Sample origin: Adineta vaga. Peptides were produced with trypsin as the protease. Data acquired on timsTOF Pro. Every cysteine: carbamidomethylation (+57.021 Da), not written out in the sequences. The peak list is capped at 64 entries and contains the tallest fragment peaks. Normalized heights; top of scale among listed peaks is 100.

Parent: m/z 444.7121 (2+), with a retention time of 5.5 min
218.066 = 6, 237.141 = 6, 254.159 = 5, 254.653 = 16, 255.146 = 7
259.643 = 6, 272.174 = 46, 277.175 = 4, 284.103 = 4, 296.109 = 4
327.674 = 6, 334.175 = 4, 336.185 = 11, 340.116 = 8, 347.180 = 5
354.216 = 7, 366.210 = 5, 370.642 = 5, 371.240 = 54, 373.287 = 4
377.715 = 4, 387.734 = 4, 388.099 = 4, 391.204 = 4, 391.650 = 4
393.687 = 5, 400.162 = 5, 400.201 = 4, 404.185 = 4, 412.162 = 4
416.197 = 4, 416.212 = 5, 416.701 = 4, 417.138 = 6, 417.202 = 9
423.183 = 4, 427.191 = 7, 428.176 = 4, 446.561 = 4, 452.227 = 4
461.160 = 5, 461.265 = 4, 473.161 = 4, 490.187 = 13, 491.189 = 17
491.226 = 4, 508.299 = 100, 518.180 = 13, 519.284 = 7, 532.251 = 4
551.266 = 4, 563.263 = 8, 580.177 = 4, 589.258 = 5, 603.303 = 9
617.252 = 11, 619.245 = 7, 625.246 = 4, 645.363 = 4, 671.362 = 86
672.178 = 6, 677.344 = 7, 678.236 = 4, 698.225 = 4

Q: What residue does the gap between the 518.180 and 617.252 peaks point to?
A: The residue matching the gap of 99.072 is valine (V), residue mass 99.068.

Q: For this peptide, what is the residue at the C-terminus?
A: R, arginine.

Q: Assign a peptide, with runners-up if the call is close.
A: GCYHVPR (98%)

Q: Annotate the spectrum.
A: 272.17 is y2 +PR, 371.24 is y3 +V, 508.30 is y4 +H, 254.65 is y4++, 671.36 is y5 +Y, 336.19 is y5++, 416.20 is y6++ +C, 518.18 is b4, 617.25 is b5 +V, 254.16 is y2-H2O, 255.15 is y2-NH3, 354.22 is y3-NH3, 327.67 is y5-NH3++, 490.19 is a4, 589.26 is a5, 400.20 is internal-YHV, 461.16 is internal-CYH

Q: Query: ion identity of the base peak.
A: m/z 508.299 corresponds to y4, i.e. the last 4 residues (HVPR), charge 1+.

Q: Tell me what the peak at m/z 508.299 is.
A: Assignment for m/z 508.299: y4, i.e. the last 4 residues (HVPR), charge 1+.